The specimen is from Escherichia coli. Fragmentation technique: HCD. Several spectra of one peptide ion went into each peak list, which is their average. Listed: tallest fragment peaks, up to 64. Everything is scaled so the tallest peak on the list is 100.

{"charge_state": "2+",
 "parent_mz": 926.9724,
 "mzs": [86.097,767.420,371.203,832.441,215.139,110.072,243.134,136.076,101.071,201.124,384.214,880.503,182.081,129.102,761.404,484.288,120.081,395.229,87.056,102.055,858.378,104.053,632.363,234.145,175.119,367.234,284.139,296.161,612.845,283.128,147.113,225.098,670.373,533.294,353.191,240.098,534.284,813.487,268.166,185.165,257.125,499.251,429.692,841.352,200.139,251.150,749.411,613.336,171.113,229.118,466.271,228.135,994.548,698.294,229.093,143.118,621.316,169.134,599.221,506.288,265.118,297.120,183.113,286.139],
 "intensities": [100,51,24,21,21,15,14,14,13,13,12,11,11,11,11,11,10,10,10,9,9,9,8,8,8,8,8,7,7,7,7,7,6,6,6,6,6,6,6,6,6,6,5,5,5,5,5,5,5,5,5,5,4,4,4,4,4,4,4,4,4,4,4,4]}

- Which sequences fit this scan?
  LEQQM(+15.99)NNVLPWLHSK
Chance of being right: 99%
Alternative assignments: -

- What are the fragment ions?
  86.097 is imm(L/I); 87.056 is imm(N); 101.071 is imm(Q); 102.055 is imm(E); 104.053 is imm(M); 110.072 is imm(H); 129.102 is y1-H2O; 147.113 is y1; 215.139 is a2; 225.098 is internal HS; 229.093 is internal NN; 234.145 is y2; 243.134 is b2; 251.150 is internal LH; 257.125 is internal QQ; 284.139 is internal PW; 353.191 is y3-H2O; 466.271 is y4-H2O; 484.288 is y4; 499.251 is b4; 534.284 is internal PWLH; 621.316 is internal PWLHS; 670.373 is y5; 749.411 is y6-H2O; 767.420 is y6; 880.503 is y7

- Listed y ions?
  y1, y2, y4, y5, y6 and y7.

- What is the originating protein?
  Ribosomal RNA large subunit methyltransferase J (rlmJ, P37634), residues 249 to 263.

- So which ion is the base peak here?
  m/z 86.097: imm(L/I), the immonium ion of leucine or isoleucine.